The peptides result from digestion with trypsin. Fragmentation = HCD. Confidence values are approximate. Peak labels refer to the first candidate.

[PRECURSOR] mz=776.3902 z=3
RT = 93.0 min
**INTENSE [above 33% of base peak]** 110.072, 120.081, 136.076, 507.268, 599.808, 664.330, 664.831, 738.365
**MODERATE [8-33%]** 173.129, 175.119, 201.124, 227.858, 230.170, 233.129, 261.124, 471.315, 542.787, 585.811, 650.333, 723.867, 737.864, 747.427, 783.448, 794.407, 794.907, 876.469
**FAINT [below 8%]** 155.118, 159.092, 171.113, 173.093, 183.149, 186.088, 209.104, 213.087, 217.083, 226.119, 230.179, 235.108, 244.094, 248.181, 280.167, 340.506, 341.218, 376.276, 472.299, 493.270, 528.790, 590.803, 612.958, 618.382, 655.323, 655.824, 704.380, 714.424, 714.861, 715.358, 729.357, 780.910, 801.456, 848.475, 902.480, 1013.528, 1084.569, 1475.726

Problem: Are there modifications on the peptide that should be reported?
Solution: Yes, record a TMT 6/10/11-plex tag on the N-terminus.

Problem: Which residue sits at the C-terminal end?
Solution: Glycine [G].

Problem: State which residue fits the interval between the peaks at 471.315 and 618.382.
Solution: A gap of 147.067 fits phenylalanine (F), residue mass 147.068.

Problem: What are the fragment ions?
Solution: {"471.315": "b2 +[TMT6plex]-QL", "618.382": "b3 +F", "747.427": "b4 +E", "876.469": "b5 +E", "1013.528": "b6 +H", "507.268": "b6(2+)", "1084.569": "b7 +A", "542.787": "b7(2+)", "599.808": "b8(2+) +N", "664.330": "b9(2+) +E", "737.864": "b10(2+) +F", "794.407": "b11(2+) +L", "590.803": "b8-18(2+)", "655.323": "b9-18(2+)", "729.357": "b10-17(2+)", "848.475": "a5", "171.113": "internal-LG", "173.129": "internal-SL-28", "186.088": "internal-AN", "201.124": "internal-SL", "209.104": "internal-HA", "233.129": "internal-PY-28", "235.108": "internal-FS", "244.094": "internal-NE", "261.124": "internal-PY", "110.072": "imm. H", "120.081": "imm. F", "136.076": "imm. Y", "230.170": "whole tag", "655.824": "b9-18(2+) iso1", "664.831": "b9(2+) iso1", "738.365": "b10(2+) iso1", "794.907": "b11(2+) iso1"}

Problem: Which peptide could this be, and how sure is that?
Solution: [TMT6plex]-QLFEEHANEFLPYFSLGG - 99%

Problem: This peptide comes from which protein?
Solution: SD07787p (Mipep, Q8T8Q1), residues 350 to 367.